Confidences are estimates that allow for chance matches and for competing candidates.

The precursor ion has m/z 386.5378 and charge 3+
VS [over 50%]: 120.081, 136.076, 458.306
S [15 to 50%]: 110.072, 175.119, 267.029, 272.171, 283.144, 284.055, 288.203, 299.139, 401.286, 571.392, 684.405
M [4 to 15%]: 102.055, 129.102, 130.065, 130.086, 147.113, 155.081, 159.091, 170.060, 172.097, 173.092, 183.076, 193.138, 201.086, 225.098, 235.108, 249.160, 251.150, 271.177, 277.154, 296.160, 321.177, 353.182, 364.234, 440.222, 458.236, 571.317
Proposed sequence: FYYLIHSSK
Chance of being right: 99%
Formula: C57H80N12O14
Monoisotopic mass: 1156.5917 Da
Error: -0.1 ppm
Bond coverage: 5 of 8
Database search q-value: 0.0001
Source protein: Hyaluronan and proteoglycan link protein 1 (hapln1b, E7FBW8)
Neutral mass: 1156.592 Da
Order taken from the database: F1-Y3
Peaks accounted for:
| m/z | ion |
|---|---|
| 147.113 | y1 |
| 321.177 | y3 |
| 458.236 | y4 |
| 571.317 | y5 |
| 684.405 | y6 |
| 129.102 | y1-18 |
| 130.086 | y1-17 |
| 440.222 | y4-18 |
| 283.144 | a2 |
| 225.098 | int HS |
| 249.160 | int YL-28 |
| 251.150 | int IH |
| 277.154 | int YL |
| 364.234 | int LIH |
| 110.072 | imm. H |
| 120.081 | imm. F |
| 136.076 | imm. Y |

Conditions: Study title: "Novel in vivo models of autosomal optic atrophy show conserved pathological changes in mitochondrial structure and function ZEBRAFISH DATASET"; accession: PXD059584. Species sampled: Danio rerio. Experimental condition: material: larval heads. Protein cleavage by trypsin. For these measurements the instrument was Q Exactive. These are deconvoluted peaks, so an ion of higher charge, the precursor included, can appear at its 1+ m/z.